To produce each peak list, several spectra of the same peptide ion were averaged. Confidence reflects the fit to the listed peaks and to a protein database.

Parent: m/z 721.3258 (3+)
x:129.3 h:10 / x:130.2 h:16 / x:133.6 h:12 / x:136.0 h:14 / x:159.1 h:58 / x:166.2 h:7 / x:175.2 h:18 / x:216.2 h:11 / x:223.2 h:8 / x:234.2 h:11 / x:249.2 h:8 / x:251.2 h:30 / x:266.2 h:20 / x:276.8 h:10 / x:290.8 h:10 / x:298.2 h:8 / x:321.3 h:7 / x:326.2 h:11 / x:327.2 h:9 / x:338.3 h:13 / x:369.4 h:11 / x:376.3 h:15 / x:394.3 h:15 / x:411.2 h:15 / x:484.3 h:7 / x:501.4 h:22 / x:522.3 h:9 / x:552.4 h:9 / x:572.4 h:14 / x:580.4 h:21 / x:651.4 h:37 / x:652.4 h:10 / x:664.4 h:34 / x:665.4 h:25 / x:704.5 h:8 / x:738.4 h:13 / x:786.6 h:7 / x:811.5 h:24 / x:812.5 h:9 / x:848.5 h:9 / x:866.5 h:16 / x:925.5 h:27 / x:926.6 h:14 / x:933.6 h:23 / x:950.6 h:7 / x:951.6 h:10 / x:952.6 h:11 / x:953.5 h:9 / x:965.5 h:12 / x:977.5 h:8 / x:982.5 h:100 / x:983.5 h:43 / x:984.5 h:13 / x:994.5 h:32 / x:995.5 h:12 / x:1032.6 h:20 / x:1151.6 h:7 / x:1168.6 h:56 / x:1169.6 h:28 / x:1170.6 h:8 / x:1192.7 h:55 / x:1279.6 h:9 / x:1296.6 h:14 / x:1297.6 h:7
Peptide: HQQWASQQWGNFYYYR [0.99]
PTMs: none
Annotated peaks:
m/z 133.6: b2++
m/z 159.1: immonium W
m/z 175.2: y1
m/z 249.2: b2-NH3
m/z 251.2: y3++
m/z 266.2: b2
m/z 290.8: b4++
m/z 321.3: y2-NH3
m/z 326.2: b5++
m/z 338.3: y2
m/z 376.3: b3-H2O
m/z 394.3: b3
m/z 484.3: y3-NH3
m/z 501.4: y3
m/z 552.4: a4
m/z 580.4: b4
m/z 651.4: b5
m/z 652.4: b5 13C
m/z 664.4: y4
m/z 738.4: b6
m/z 811.5: y5
m/z 812.5: y5 13C
m/z 848.5: b7-H2O
m/z 866.5: b7
m/z 925.5: y6
m/z 926.6: y6 13C
m/z 965.5: y7-NH3
m/z 977.5: b8-NH3
m/z 982.5: y7
m/z 983.5: y7 13C
m/z 994.5: b8 or b15++
m/z 1151.6: y8-NH3
m/z 1168.6: y8
m/z 1169.6: y8 13C
m/z 1279.6: y9-NH3
m/z 1296.6: y9
m/z 1297.6: y9 13C

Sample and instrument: The sample comes from Zea mays. Fragment ions were generated by HCD. Fragment tolerance: 0.5 m/z.